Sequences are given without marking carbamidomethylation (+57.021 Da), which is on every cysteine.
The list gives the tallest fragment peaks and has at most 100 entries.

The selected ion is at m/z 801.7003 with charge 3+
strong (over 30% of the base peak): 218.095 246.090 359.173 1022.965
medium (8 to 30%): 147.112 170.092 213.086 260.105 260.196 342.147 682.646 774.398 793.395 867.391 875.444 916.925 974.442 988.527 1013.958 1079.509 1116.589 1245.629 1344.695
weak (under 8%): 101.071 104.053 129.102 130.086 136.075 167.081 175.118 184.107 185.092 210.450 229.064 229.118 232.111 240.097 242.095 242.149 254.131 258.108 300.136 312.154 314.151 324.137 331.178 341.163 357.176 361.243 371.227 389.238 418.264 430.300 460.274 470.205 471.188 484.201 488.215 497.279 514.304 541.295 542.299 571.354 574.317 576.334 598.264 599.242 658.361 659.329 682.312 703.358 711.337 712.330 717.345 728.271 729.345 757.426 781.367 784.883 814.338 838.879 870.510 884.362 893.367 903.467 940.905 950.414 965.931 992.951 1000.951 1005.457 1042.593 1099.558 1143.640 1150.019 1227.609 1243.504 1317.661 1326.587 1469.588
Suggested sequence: NMLPDVGDEDERETPEGTGTIK (probable, 90%)
Mods: none
Chemical formula: C98H159N27O41S
Monoisotopic mass: 2402.0907 Da
Precursor error: -4.9 ppm
Share of listed intensity explained: 54%
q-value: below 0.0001
Protein: Vacuolar protein sorting-associated protein 35 (LOC116306444, A0A6P8IYX6)
Neutral mass: 2402.079 Da
Order not fixed by the main ion series: N1-M2, E9-D10, E11-E13, T14-E16, G17-T18
Labelled peaks: 147.112 -> y1; 260.196 -> y2; 361.243 -> y3; 418.264 -> y4; 576.334 -> y6; 903.467 -> y9; 1317.661 -> y12; 659.329 -> y12 2+; 781.367 -> y14 2+; 838.879 -> y15 2+; 867.391 -> y16 2+; 916.925 -> y17 2+; 974.442 -> y18 2+; 1022.965 -> y19 2+; 682.312 -> y19 3+; 1079.509 -> y20 2+; 246.090 -> b2; 359.173 -> b3; 129.102 -> y1-H2O; 130.086 -> y1-NH3; 965.931 -> y18-NH3 2+; 1013.958 -> y19-H2O 2+; 229.064 -> b2-NH3; 341.163 -> b3-H2O; 342.147 -> b3-NH3; 218.095 -> a2; 331.178 -> a3; 185.092 -> internal PD-CO; 213.086 -> internal PD; 312.154 -> internal PDV; 484.201 -> internal PDVGD; 104.053 -> imm(M); 682.646 -> y19 3+ 13C

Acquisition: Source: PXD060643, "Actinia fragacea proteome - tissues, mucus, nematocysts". The sample comes from Actinia fragacea. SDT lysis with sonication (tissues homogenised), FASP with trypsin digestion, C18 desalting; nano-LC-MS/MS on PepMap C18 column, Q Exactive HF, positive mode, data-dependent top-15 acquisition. Experimental condition: material: nematocysts; extract: SDT buffer protein extract, trypsin digest. The digesting enzyme was trypsin. Acquired on Q Exactive HF.